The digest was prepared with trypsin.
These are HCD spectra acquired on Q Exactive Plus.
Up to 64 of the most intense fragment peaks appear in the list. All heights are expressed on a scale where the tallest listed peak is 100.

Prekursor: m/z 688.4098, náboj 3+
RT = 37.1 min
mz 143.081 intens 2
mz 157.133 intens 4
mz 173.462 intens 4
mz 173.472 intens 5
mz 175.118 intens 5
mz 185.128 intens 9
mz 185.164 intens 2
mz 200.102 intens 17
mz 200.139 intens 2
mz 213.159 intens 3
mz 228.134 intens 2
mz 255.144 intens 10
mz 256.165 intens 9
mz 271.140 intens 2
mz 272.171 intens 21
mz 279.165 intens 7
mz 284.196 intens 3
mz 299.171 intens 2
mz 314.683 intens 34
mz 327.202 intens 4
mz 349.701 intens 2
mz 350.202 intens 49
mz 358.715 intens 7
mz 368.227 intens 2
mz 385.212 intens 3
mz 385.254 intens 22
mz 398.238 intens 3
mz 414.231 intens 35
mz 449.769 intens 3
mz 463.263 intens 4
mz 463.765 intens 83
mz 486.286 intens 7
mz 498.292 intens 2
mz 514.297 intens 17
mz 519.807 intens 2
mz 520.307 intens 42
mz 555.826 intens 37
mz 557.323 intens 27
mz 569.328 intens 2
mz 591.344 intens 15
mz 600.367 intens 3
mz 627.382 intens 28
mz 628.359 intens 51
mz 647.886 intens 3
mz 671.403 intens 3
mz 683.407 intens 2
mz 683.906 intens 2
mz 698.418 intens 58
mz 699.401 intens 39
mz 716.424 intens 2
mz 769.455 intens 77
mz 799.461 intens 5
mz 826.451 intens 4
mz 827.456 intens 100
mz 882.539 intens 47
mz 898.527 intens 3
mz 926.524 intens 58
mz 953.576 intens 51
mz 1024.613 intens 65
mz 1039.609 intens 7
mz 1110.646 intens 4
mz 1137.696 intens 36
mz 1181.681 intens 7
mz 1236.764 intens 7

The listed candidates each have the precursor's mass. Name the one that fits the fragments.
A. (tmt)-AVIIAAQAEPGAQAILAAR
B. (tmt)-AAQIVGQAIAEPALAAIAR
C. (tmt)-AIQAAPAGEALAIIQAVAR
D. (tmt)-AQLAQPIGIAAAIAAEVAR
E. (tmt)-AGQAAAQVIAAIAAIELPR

E, peptide (tmt)-AGQAAAQVIAAIAAIELPR. b and y ions matched: 1 for A, 2 for B, 1 for C, 1 for D and 21 for E.

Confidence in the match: confident, 99%
Marked peaks:
ion	m/z
int. AA	143.081
int. IA-CO	157.133
y1	175.118
int. IA	185.128
int. VI-CO	185.164
int. QA	200.102
int. QV-CO	200.139
int. VI	213.159
int. QV	228.134
y2-NH3	255.144
int. IAA	256.165
int. QAA	271.140
y2	272.171
int. VIA	284.196
int. AQV	299.171
int. AAIA	327.202
y3-NH3	368.227
y3	385.254
b3	486.286
y4	514.297
b4	557.323
a5	600.367
y5	627.382
b5	628.359
a6	671.403
y6	698.418
b6	699.401
y7	769.455
a7	799.461
b7	827.456
y8	882.539
a8	898.527
b8	926.524
y9	953.576
y10	1024.613
b9	1039.609
b10	1110.646
y11	1137.696
b11	1181.681
y12	1236.764